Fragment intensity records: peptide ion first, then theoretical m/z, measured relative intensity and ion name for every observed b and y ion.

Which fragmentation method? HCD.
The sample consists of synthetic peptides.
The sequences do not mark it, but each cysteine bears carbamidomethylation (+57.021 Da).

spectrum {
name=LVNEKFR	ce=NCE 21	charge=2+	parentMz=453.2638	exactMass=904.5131
m/e | Height [%] | label
----- | ----- | -----
175.1190 | 5.0 | y1
213.1598 | 45.0 | b2
322.1874 | 10.0 | y2
327.2027 | 7.0 | b3
347.1876 | 83.0 | y5^2+
396.7218 | 52.0 | y6^2+
450.2823 | 15.0 | y3
456.2453 | 5.0 | b4
579.3250 | 13.0 | y4
584.3402 | 2.0 | b5
693.3679 | 100.0 | y5
731.4086 | 2.0 | b6
792.4363 | 6.0 | y6
}

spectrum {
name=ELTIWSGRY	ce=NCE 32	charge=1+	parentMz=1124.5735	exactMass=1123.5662
m/e | Height [%] | label
----- | ----- | -----
182.0812 | 11.0 | y1
243.1339 | 25.0 | b2
338.1823 | 12.0 | y2
344.1816 | 100.0 | b3
395.2037 | 27.0 | y3
457.2657 | 39.0 | b4
482.2358 | 28.0 | y4
643.3450 | 30.0 | b5
668.3151 | 24.0 | y5
730.3770 | 11.0 | b6
781.3992 | 13.0 | y6
943.4996 | 78.0 | b8
995.5309 | 66.0 | y8
}

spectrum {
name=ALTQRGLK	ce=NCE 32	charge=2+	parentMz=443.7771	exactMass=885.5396
m/e | Height [%] | label
----- | ----- | -----
147.1128 | 15.0 | y1
185.1284 | 18.0 | b2
260.1969 | 1.0 | y2
286.1761 | 2.0 | b3
317.2183 | 3.0 | y3
351.7165 | 19.0 | y6^2+
408.2585 | 23.0 | y7^2+
473.3195 | 4.0 | y4
570.3358 | 3.0 | b5
601.3780 | 17.0 | y5
627.3573 | 6.0 | b6
702.4257 | 100.0 | y6
740.4413 | 13.0 | b7
815.5098 | 7.0 | y7
}

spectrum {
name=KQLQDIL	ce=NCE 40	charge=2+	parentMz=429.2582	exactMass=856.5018
m/e | Height [%] | label
----- | ----- | -----
132.1019 | 100.0 | y1
245.1860 | 5.0 | y2
249.6554 | 3.0 | b4^2+
257.1608 | 26.0 | b2
370.2449 | 43.0 | b3
498.3035 | 10.0 | b4
613.3304 | 81.0 | b5
726.4145 | 4.0 | b6
}

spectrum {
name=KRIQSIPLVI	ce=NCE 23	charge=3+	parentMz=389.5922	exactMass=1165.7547
m/e | Height [%] | label
----- | ----- | -----
132.1019 | 81.0 | y1
231.1703 | 10.0 | y2
363.7347 | 18.0 | b6^2+
412.2610 | 52.0 | b7^2+
468.8031 | 100.0 | b8^2+
518.3373 | 35.0 | b9^2+
526.3460 | 2.0 | b4
613.3780 | 2.0 | b5
726.4621 | 26.0 | b6
823.5148 | 7.0 | b7
936.5989 | 27.0 | b8
}

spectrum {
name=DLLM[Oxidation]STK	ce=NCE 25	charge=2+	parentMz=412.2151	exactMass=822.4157
m/e | Height [%] | label
----- | ----- | -----
147.1128 | 2.0 | y1
229.1183 | 24.0 | b2
248.1605 | 2.0 | y2
298.1596 | 7.0 | y5^2+
335.1925 | 9.0 | y3
342.2024 | 3.0 | b3
354.7017 | 5.0 | y6^2+
482.2279 | 29.0 | y4
595.3120 | 100.0 | y5
708.3961 | 1.0 | y6
}

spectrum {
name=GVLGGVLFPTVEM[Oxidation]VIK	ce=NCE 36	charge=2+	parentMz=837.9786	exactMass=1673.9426
m/e | Height [%] | label
----- | ----- | -----
147.1128 | 12.7 | y1
157.0972 | 20.3 | b2
260.1969 | 11.4 | y2
270.1812 | 27.9 | b3
327.2027 | 44.3 | b4
359.2653 | 10.1 | y3
384.2242 | 39.2 | b5
466.7597 | 7.6 | y8^2+
483.2926 | 24.0 | b6
506.3007 | 22.8 | y4
596.3766 | 5.1 | b7
635.3433 | 20.3 | y5
734.4117 | 10.1 | y6
835.4594 | 8.9 | y7
932.5121 | 100.0 | y8
1079.5806 | 38.0 | y9
1192.6646 | 21.5 | y10
1348.7545 | 1.3 | y12
1405.7760 | 3.8 | y13
}

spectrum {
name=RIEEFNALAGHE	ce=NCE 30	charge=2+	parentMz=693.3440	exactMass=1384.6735
m/e | Height [%] | label
----- | ----- | -----
285.1194 | 66.7 | y2
342.1408 | 60.0 | y3
413.1779 | 46.7 | y4
430.7167 | 13.3 | b7^2+
526.2620 | 6.7 | y5
528.2776 | 6.7 | b4
619.8174 | 46.7 | b11^2+
789.3890 | 13.3 | b6
860.4261 | 26.7 | b7
973.5101 | 46.7 | b8
1044.5472 | 53.3 | b9
1101.5687 | 100.0 | b10
}

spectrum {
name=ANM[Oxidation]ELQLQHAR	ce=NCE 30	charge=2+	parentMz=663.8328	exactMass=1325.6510
m/e | Height [%] | label
----- | ----- | -----
175.1190 | 30.8 | y1
186.0873 | 16.5 | b2
246.1561 | 29.7 | y2
333.1227 | 19.8 | b3
383.2150 | 48.3 | y3
462.1653 | 22.0 | b4
511.2736 | 50.5 | y4
571.2928 | 49.4 | y9^2+
575.2494 | 15.4 | b5
624.3576 | 60.4 | y5
628.3142 | 19.8 | y10^2+
752.4162 | 100.0 | y6
865.5002 | 64.8 | y7
994.5428 | 59.3 | y8
1081.5095 | 4.4 | b9
1141.5782 | 7.7 | y9
}

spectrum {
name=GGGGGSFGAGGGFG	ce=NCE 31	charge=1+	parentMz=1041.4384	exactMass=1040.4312
m/e | Height [%] | label
----- | ----- | -----
172.0717 | 20.4 | b3
223.1077 | 28.6 | y2
229.0931 | 24.5 | b4
280.1292 | 22.4 | y3
286.1146 | 44.9 | b5
373.1466 | 34.7 | b6
394.1721 | 42.8 | y5
465.2092 | 36.7 | y6
520.2150 | 30.6 | b7
522.2307 | 97.9 | y7
577.2365 | 32.6 | b8
648.2736 | 34.7 | b9
669.2991 | 100.0 | y8
705.2951 | 16.3 | b10
756.3311 | 22.4 | y9
762.3165 | 22.4 | b11
819.3380 | 20.4 | b12
966.4064 | 24.5 | b13
}

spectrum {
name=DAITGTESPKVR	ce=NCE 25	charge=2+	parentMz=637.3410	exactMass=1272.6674
m/e | Height [%] | label
----- | ----- | -----
175.1190 | 8.0 | y1
187.0713 | 19.0 | b2
274.1874 | 2.0 | y2
300.1554 | 37.0 | b3
401.2031 | 29.0 | b4
408.7323 | 3.0 | y7^2+
437.2431 | 15.0 | y8^2+
458.2245 | 3.0 | b5
487.7669 | 100.0 | y9^2+
499.3351 | 14.0 | y4
544.3090 | 54.0 | y10^2+
559.2722 | 5.0 | b6
579.8275 | 19.0 | y11^2+
586.3671 | 26.0 | y5
688.3148 | 3.0 | b7
715.4097 | 22.0 | y6
775.3469 | 2.0 | b8
816.4574 | 19.0 | y7
873.4789 | 63.0 | y8
974.5266 | 85.0 | y9
1087.6106 | 3.0 | y10
1099.5630 | 4.0 | b11
}

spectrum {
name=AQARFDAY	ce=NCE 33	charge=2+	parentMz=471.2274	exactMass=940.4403
m/e | Height [%] | label
----- | ----- | -----
136.0737 | 74.0 | imm(Y)
182.0812 | 76.0 | y1
200.1030 | 18.0 | b2
253.1183 | 9.0 | y2
336.1610 | 3.0 | y5^2+
345.1719 | 2.0 | b6^2+
427.2412 | 6.0 | b4
574.3096 | 2.0 | b5
671.3148 | 7.0 | y5
689.3365 | 100.0 | b6
742.3519 | 82.0 | y6
760.3737 | 41.0 | b7
870.4105 | 7.0 | y7
}

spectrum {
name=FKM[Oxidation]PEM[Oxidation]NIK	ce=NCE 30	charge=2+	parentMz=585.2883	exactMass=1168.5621
m/e | Height [%] | label
----- | ----- | -----
147.1128 | 9.0 | y1
260.1969 | 2.0 | y2
276.1707 | 78.0 | b2
374.2398 | 3.0 | y3
423.2061 | 27.0 | b3
447.7066 | 9.0 | y7^2+
455.6935 | 3.0 | b7^2+
511.7541 | 20.0 | y8^2+
521.2752 | 14.0 | y4
650.3178 | 3.0 | y5
747.3705 | 100.0 | y6
894.4059 | 48.0 | y7
910.3798 | 4.0 | b7
1023.4638 | 3.0 | b8
}

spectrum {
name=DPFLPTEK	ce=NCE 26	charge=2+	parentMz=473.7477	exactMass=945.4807
m/e | Height [%] | label
----- | ----- | -----
147.1128 | 4.0 | y1
213.0870 | 17.0 | b2
237.6316 | 1.0 | y4^2+
276.1554 | 4.0 | y2
360.1554 | 32.0 | b3
367.7078 | 2.0 | y6^2+
377.2031 | 3.0 | y3
416.2342 | 43.0 | y7^2+
473.2395 | 10.0 | b4
474.2558 | 100.0 | y4
587.3399 | 32.0 | y5
734.4083 | 46.0 | y6
831.4611 | 1.0 | y7
}